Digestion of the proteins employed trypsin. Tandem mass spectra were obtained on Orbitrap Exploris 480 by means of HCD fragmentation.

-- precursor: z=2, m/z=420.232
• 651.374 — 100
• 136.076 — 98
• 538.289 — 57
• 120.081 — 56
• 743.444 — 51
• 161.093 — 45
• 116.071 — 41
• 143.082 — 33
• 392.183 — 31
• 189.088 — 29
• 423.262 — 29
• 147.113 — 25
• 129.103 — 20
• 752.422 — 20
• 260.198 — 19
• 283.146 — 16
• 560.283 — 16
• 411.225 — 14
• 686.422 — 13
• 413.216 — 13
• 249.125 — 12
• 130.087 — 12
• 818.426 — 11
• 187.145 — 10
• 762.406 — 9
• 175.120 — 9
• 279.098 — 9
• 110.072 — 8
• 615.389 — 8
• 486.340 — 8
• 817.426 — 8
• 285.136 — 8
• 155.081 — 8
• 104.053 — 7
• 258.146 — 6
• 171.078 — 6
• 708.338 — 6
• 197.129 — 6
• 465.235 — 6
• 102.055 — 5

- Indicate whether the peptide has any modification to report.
  Nope.

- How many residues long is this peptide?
  It contains 7 residues.

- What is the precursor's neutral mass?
  838.449 Da, the result of (m/z minus 1.00728) times 2.

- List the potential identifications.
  {"STLDYLK": "99%"}

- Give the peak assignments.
  y1 147.11
y2 260.20
y3 423.26
y4 538.29
y5 651.37
y6 752.42
b2 189.09
y1-H2O 129.10
y1-NH3 130.09
b2-H2O 171.08
a2 161.09
prec-H2O(2+) 411.23
int DY 279.10
int LDY 392.18
immonium Y 136.08

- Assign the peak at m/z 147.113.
  The peak at m/z 147.113 is the ion y1, which here means the last residue (K), charge 1+.

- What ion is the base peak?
  m/z 651.374 is labelled y5, which refers to the last 5 residues (LDYLK), charge 1+.

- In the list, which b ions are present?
  b2.

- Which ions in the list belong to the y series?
  y1, y2, y3, y4, y5 and y6.